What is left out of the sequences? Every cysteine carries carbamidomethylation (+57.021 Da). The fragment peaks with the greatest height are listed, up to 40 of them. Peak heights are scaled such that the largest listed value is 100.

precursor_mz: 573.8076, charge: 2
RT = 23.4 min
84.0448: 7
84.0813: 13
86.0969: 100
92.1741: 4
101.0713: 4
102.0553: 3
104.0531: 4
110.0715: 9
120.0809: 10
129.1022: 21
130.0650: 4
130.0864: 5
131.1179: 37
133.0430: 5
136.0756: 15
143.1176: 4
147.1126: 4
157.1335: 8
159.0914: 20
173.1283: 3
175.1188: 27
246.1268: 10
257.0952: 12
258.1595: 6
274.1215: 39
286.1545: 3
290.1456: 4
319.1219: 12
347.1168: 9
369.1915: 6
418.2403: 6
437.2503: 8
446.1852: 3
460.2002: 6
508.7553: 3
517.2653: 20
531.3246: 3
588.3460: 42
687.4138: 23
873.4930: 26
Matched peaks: 86.0969 Imm-L/I, 588.3460 y5, 274.1215 b2, 175.1188 y1, 873.4930 y7, 687.4138 y6, 159.0914 Imm-W, 517.2653 y8++, 84.0813 Imm-K-NH3, 319.1219 internal CW-CO, 246.1268 a2, 347.1168 internal CW, 437.2503 y7++, 258.1595 internal WV-CO, 418.2403 y3, 460.2002 b3, 133.0430 Imm-C(cam), 290.1456 y2, 531.3246 y4, 286.1545 internal WV, 508.7553 y8-NH3++, 446.1852 internal CWV
Sequence: ICWVGLKDR
Estimated confidence: 99%
Also possible: none close
Monoisotopic mass: 1145.6015 Da
Cleavages seen: 8 of 8
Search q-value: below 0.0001
From protein: Urocanate hydratase (hutU, B6ERX7)
Position in protein: 415-423
Taxon: Aliivibrio salmonicida
Order not fixed by the main ion series: none

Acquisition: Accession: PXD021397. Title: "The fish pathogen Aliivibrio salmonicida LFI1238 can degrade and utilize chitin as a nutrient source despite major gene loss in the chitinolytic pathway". The specimen is from Aliivibrio salmonicida LFI1238. Cleaved with trypsin. MS2 spectra: HCD, acquired on Q Exactive.